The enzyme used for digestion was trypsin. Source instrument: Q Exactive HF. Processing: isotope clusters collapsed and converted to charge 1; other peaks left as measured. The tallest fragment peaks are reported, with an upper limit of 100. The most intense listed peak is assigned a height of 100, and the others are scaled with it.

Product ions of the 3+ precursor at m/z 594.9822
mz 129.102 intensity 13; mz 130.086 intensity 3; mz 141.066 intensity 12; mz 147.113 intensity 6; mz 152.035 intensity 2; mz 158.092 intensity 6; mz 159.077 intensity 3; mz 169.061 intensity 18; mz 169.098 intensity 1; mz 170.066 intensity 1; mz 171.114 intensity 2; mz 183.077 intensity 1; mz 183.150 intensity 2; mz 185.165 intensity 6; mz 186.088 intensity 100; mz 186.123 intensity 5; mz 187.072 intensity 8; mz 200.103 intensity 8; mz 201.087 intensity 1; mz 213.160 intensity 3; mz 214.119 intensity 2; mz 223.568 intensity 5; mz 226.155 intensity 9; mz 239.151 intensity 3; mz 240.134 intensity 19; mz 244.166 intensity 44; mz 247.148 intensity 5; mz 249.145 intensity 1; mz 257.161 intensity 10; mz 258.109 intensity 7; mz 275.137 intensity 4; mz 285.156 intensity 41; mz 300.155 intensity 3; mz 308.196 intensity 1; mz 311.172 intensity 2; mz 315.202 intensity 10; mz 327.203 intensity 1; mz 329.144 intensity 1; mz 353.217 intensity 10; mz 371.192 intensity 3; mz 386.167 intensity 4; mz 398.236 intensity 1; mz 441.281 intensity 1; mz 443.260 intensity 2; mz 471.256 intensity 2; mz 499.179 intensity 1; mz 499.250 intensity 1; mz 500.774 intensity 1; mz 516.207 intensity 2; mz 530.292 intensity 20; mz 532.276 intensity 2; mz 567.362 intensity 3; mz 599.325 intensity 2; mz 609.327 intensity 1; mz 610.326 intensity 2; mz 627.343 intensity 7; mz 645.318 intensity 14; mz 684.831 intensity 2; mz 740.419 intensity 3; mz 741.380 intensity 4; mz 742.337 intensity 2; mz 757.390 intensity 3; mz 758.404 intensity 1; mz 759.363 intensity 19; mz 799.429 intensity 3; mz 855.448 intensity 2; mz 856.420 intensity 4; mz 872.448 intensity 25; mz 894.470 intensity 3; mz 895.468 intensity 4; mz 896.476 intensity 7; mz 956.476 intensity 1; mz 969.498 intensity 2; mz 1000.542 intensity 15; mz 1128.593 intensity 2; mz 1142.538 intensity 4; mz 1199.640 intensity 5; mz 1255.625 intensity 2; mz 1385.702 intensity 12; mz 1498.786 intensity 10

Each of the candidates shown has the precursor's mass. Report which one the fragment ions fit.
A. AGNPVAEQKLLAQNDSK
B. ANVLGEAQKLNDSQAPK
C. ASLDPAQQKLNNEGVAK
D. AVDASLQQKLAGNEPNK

Choice B, ANVLGEAQKLNDSQAPK. b and y ions that find a matching peak: 2 for A, 18 for B, 2 for C and 3 for D.

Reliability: very strong, 99%
Peak assignments: y1-18 = 129.102, y1-17 = 130.086, y1 = 147.113, a2 = 158.092, internal GE-28 = 159.077, b2-17 = 169.061, internal AP = 169.098, b2-17 13C = 170.066, internal LG = 171.114, internal EA-18 = 183.077, internal VL-28 = 185.165, b2 = 186.088, internal NV-28 = 186.123, internal GE = 187.072, internal AQ = 200.103, internal EA = 201.087, internal VL = 213.160, internal NV = 214.119, y2-18 = 226.155, y2 = 244.166, a3 = 257.161, internal GEA = 258.109, b3 = 285.156, internal LGE = 300.155, y3 = 315.202, internal NVL = 327.203, internal EAQ = 329.144, internal LGEA = 371.192, internal GEAQ = 386.167, b4 = 398.236, internal AQKL = 441.281, y4 = 443.260, internal KLND = 471.256, y9^2+ = 500.774, y5 = 530.292, y6 = 645.318, y14-17^2+ = 741.380, y7-17 = 742.337, y7 = 759.363, y15^2+ = 799.429, y8 = 872.448, b9-17 = 894.470, y9 = 1000.542, y10 = 1128.593, y11 = 1199.640, y13 = 1385.702, y14 = 1498.786